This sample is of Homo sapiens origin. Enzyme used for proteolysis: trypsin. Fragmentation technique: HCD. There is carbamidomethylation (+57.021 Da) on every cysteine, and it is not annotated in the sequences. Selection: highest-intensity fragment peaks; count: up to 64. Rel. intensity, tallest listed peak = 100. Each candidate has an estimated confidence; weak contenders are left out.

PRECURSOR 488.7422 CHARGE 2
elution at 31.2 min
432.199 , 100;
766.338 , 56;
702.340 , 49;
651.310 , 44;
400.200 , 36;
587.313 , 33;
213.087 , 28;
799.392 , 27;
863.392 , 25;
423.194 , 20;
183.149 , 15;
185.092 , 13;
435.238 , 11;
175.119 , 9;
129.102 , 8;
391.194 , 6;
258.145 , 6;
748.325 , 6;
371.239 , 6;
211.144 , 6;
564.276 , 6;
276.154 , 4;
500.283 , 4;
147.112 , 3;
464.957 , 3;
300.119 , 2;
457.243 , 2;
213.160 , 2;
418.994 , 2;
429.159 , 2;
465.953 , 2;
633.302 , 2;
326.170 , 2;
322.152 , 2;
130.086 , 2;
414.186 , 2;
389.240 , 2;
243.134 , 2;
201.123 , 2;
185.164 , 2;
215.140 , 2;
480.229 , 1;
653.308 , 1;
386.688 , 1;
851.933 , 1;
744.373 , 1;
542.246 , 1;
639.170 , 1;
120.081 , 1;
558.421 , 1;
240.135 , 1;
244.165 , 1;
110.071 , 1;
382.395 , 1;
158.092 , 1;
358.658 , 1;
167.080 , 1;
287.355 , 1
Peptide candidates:
* LPDSELM(ox)R: secure
Mass error: +0.3 ppm | Cleavages seen: 7 of 7 | From protein: Protrudin (ZFYVE27, Q5T4F4) | Protein positions: 117-124 | Taxon: Homo sapiens | Measured neutral mass: 975.470 Da | Order not shown by the fragments: none
What each peak is: 158.092: y1-NH3, 175.119: y1, 183.149: a2, 185.092: internal PD-CO, 211.144: b2, 213.087: internal PD, 215.140: internal EL-CO, 243.134: internal EL, 300.119: internal PDS, 322.152: y2, 326.170: b3, 371.239: y3-CH4SO, 400.200: y7-CH4SO++, 423.194: y7-H2O++, 429.159: internal PDSE, 432.199: y7++, 435.238: y3, 480.229: p-NH3++, 500.283: y4-CH4SO, 542.246: b5, 564.276: y4, 587.313: y5-CH4SO, 633.302: y5-H2O, 651.310: y5, 702.340: y6-CH4SO, 748.325: y6-H2O, 766.338: y6, 799.392: y7-CH4SO, 863.392: y7